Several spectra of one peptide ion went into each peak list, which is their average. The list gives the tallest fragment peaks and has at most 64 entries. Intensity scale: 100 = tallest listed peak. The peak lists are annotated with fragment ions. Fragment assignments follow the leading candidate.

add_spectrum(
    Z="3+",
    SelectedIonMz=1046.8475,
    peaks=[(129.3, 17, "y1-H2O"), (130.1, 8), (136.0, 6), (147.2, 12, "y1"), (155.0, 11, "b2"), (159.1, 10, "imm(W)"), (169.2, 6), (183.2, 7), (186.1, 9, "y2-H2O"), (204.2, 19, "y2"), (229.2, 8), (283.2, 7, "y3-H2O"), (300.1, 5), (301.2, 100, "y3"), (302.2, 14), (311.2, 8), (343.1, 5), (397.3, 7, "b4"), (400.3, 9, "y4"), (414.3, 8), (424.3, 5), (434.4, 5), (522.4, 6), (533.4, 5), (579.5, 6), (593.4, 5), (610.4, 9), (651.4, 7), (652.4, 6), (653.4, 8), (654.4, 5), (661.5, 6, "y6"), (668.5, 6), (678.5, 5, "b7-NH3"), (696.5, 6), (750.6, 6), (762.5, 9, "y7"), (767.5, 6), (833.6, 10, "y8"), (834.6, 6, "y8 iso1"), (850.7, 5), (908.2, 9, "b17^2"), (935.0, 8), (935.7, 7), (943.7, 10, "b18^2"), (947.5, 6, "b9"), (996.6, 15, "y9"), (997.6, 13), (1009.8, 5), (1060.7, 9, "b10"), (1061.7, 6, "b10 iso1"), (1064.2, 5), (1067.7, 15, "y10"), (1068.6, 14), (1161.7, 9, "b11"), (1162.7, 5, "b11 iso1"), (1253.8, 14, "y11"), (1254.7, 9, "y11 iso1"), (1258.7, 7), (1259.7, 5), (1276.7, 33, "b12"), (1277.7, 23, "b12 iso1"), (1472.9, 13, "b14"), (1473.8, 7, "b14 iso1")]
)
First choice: GPIENLADHLTDPVNNNAWAYATNFVPGK
Conf.: 0.99
Chemical formula: C141H208N38O44
Monoisotopic mass: 3137.5207 Da
Bond coverage: 18 of 28
Source protein: Chlorophyll a-b binding protein 48, chloroplastic (CAB48, Q00827)
Residues: 236-264
Order taken from the database: G1-P2, I3-E4, N5-H9, P13-V14, N24-F25

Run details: The sample was prepared from Zea mays. Peptides were fragmented with HCD. Fragment masses are of low resolution, good to about 0.5 m/z.